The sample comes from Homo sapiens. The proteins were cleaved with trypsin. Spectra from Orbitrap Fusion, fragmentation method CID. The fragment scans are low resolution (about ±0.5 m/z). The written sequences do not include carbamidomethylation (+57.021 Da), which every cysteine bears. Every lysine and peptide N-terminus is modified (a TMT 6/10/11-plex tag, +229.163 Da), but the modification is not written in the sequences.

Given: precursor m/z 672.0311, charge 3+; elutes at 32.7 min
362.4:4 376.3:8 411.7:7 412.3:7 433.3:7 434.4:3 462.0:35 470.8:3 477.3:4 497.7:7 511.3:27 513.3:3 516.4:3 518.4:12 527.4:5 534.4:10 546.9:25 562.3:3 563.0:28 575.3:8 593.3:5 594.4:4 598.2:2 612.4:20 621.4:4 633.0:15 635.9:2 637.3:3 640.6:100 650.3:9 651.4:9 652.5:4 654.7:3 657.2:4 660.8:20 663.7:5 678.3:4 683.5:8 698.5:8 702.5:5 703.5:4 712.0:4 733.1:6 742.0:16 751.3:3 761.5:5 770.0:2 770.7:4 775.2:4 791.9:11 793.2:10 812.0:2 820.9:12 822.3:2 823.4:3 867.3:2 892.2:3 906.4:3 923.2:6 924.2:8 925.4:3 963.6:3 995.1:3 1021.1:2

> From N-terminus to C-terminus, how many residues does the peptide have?
It has 15 residues.

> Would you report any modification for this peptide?
The answer is no.

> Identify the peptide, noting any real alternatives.
* EHQVVVVAGDTGCGK (prob. 99%)

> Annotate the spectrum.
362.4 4 unassigned
376.3 8 unassigned
411.7 7 unassigned
412.3 7 unassigned
433.3 7 y2+
434.4 3 y2+ 13C
462.0 35 unassigned
470.8 3 unassigned
477.3 4 unassigned
497.7 7 unassigned
511.3 27 b7++
513.3 3 unassigned
516.4 3 unassigned
518.4 12 unassigned
527.4 5 unassigned
534.4 10 unassigned
546.9 25 unassigned
562.3 3 unassigned
563.0 28 unassigned
575.3 8 unassigned
593.3 5 y3+
594.4 4 unassigned
598.2 2 unassigned
612.4 20 unassigned
621.4 4 unassigned
633.0 15 unassigned
635.9 2 unassigned
637.3 3 unassigned
640.6 100 unassigned
650.3 9 y4+
651.4 9 unassigned
652.5 4 unassigned
654.7 3 unassigned
657.2 4 unassigned
660.8 20 unassigned
663.7 5 unassigned
678.3 4 unassigned
683.5 8 unassigned
698.5 8 unassigned
702.5 5 unassigned
703.5 4 unassigned
712.0 4 unassigned
733.1 6 unassigned
742.0 16 unassigned
751.3 3 unassigned
761.5 5 unassigned
770.0 2 unassigned
770.7 4 unassigned
775.2 4 unassigned
791.9 11 unassigned
793.2 10 unassigned
812.0 2 unassigned
820.9 12 unassigned
822.3 2 unassigned
823.4 3 unassigned
867.3 2 unassigned
892.2 3 unassigned
906.4 3 unassigned
923.2 6 unassigned
924.2 8 unassigned
925.4 3 unassigned
963.6 3 unassigned
995.1 3 unassigned
1021.1 2 unassigned

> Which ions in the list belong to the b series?
b7.

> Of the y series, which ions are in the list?
y2, y3 and y4.

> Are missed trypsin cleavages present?
Missed sites: 0.